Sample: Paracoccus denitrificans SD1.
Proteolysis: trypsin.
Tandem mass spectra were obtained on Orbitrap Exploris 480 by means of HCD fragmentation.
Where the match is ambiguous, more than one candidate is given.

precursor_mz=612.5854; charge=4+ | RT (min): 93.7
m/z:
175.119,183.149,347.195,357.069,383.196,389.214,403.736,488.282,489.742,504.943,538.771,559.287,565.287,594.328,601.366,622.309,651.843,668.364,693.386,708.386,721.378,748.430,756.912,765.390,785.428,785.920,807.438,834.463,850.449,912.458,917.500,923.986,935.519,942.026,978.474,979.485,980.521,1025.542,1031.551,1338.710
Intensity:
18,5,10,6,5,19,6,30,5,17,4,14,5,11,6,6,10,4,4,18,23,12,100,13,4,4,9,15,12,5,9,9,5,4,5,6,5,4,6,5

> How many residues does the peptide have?
22 residues in total.

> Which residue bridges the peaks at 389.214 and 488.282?
Taking the difference yields 99.068, in agreement with valine (V), residue mass 99.068.

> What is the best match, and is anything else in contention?
AGIWHGVLTPLDRPADFLVVDR
Certainty: 99%

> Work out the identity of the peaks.
175.119 y1 | 389.214 y3 | 488.282 y4 | 504.943 y13+++ | 565.287 b5 | 594.328 y10++ | 601.366 y5 | 622.309 b6 | 651.843 y11++ | 693.386 a7 | 708.386 y12++ | 721.378 b7 | 748.430 y6 | 756.912 y13++ | 807.438 y14++ | 834.463 b8 | 850.449 b16++ | 917.500 b9-H2O | 923.986 b17++ | 942.026 y17++ | 980.521 b18++ | 1031.551 y9

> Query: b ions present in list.
b5, b6, b7, b8, b16, b17 and b18.

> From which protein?
Ureidoglycolate hydrolase (Pden_2103, A1B3V1), residues 119 to 140.